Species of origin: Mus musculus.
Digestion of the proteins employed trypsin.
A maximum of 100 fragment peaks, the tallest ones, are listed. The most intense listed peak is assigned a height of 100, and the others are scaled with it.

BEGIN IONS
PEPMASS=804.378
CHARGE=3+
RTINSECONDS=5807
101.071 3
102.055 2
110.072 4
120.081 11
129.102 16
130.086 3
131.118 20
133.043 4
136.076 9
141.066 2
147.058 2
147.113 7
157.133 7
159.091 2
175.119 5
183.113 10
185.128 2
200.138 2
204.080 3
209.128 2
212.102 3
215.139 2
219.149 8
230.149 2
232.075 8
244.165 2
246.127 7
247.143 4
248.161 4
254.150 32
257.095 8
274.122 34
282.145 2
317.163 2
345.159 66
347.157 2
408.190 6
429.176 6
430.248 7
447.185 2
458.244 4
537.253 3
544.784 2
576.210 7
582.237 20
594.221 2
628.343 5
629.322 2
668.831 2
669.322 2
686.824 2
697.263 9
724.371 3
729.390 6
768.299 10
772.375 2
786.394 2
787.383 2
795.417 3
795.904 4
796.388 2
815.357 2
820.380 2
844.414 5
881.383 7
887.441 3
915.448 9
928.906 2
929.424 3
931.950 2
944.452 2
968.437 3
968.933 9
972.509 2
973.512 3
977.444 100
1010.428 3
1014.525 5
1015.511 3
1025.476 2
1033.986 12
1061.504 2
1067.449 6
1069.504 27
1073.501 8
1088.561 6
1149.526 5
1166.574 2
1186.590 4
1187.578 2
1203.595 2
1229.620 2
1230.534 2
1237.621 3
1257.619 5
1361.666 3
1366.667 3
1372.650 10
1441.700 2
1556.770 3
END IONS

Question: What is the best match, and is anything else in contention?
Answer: LC(cam)AIPNLRENYGELADC(pam)C(cam)TK - 0.90

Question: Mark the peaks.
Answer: 102.06 immonium E | 129.10 y1-18 | 130.09 y1-17 | 133.04 immonium C(cam) | 136.08 immonium Y | 147.11 y1 | 157.13 internal-AI-28 | 185.13 internal-AI | 204.08 internal-C(cam)A-28 | 212.10 internal-PN | 230.15 y2-18 | 232.08 internal-C(cam)A | 246.13 a2 | 248.16 y2 | 274.12 b2 | 317.16 a3 | 345.16 b3 | 408.19 y3 | 430.25 a4 | 458.24 b4 | 582.24 y4 | 697.26 y5 | 724.37 internal-PNLREN | 768.30 y6 | 815.36 y13^2 | 881.38 y7 | 915.45 b16^2 | 968.44 y16-18^2 | 968.93 y16-17^2 | 977.44 y16^2 | 1010.43 y8 | 1025.48 y17-17^2 | 1033.99 y17^2 | 1067.45 y9 | 1069.50 y18^2 | 1149.53 y19^2

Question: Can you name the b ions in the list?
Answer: b2, b3, b4 and b16.

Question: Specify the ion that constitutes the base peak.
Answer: m/z 977.444 = y16^2; the last 16 residues (PNLRENYGELADCCTK), charge 2+.